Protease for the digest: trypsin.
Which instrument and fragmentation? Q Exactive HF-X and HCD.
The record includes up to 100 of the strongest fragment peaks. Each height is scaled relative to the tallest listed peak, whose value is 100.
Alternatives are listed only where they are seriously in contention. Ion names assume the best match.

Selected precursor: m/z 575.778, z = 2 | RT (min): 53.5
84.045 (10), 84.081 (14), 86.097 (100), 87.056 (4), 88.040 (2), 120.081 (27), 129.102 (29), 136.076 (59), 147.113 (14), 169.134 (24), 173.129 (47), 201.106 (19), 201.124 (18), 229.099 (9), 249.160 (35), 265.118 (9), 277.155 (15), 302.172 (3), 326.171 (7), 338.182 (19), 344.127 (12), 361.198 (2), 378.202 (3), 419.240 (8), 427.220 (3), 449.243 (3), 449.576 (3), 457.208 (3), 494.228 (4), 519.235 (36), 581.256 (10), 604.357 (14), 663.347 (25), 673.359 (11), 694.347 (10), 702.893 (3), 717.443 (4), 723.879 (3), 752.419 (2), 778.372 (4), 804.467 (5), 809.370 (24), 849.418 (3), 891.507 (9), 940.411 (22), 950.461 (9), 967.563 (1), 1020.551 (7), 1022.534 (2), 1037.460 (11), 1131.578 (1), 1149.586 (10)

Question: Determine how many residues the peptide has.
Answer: Residues: 10.

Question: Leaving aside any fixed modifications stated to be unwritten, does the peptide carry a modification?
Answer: No reportable modification.

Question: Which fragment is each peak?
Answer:
147.113 y1
494.228 y4
581.256 y5
694.347 y6
809.370 y7
940.411 y8
1037.460 y9
519.235 y9 2+
457.208 b4
129.102 y1-H2O
344.127 internal-PMD
84.045 imm. E-H2O
84.081 imm. K-NH3
86.097 imm. L/I
88.040 imm. D

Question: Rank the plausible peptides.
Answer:
#1 IPMDISSMEK 0.99

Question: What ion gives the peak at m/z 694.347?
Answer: The peak at m/z 694.347 is y6: the last 6 residues (ISSMEK), charge 1+.